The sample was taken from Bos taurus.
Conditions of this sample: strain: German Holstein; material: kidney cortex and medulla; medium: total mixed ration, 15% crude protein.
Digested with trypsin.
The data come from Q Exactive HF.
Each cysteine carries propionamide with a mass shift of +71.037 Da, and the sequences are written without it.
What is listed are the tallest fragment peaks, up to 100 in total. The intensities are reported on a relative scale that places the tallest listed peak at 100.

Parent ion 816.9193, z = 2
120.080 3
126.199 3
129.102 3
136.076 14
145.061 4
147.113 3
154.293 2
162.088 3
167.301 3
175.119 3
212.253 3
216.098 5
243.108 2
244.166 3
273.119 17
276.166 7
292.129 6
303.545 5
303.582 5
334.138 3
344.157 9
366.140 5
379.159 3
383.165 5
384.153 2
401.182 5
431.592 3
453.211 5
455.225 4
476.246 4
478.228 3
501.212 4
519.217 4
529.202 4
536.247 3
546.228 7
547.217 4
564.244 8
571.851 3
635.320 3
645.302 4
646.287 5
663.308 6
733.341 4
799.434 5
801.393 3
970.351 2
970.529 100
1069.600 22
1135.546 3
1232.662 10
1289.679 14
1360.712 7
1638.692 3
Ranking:
* SGQAGYVPGNILAETR (confidence 99%)
Molecular formula: C70H113N21O24; Bond coverage: 9 of 15; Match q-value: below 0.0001; Source protein: Epidermal growth factor receptor kinase substrate 8-like protein 2 (EPS8L2, G5E5T1); Protein's organism: Bos taurus; Precursor neutral mass: 1631.824 Da
Peak identities:
y1	175.119
y2	276.166
y4	476.246
y9	970.529
y10	1069.600
y11	1232.662
y12	1289.679
y13	1360.712
b2	145.061
b3	273.119
b4	344.157
b5	401.182
b6	564.244
b7	663.308
y7-NH3	799.434
b5-H2O	383.165
b5-NH3	384.153
b6-H2O	546.228
b6-NH3	547.217
b7-H2O	645.302
b7-NH3	646.287
a6	536.247
internal AGY	292.129
imm. Y	136.076